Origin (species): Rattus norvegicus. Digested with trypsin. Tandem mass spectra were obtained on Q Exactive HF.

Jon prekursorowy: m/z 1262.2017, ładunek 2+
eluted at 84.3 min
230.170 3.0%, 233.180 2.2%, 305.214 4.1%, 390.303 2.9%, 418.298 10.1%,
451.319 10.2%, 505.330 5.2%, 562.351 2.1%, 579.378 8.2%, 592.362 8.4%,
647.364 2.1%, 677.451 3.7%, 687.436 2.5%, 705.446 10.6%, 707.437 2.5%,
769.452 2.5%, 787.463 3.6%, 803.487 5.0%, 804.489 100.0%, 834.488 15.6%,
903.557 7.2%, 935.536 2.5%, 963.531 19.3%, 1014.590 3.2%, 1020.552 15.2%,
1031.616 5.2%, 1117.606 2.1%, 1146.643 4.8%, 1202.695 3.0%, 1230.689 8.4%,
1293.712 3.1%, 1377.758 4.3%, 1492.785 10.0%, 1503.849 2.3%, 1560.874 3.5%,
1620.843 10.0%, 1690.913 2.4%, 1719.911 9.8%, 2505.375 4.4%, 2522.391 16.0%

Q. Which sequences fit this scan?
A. (tmtpro)-LSSIEEGPLFDQVPQQK(tmtpro)
How sure: very high, 99%

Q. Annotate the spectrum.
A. 305.214: cleaved tag, 390.303: a1, 418.298: b1, 451.319: y1, 505.330: b2, 562.351: y2-NH3, 579.378: y2, 592.362: b3, 647.364: y8++, 677.451: a4, 687.436: b4-H2O, 705.446: b4, 707.437: y3, 787.463: y4-NH3, 804.489: y4, 834.488: b5, 903.557: y5, 935.536: a6, 963.531: b6, 1014.590: y6-NH3, 1020.552: b7, 1031.616: y6, 1117.606: b8, 1146.643: y7, 1202.695: a9, 1230.689: b9, 1293.712: y8, 1377.758: b10, 1492.785: b11, 1503.849: y10, 1560.874: y11, 1620.843: b12, 1719.911: b13

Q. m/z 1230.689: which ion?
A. The ion b9 gives the peak at m/z 1230.689; it corresponds to the first 9 residues (LSSIEEGPL), charge 1+.

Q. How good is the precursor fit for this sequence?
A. The m/z calculates to 1262.2012, so the error is +0.4 ppm.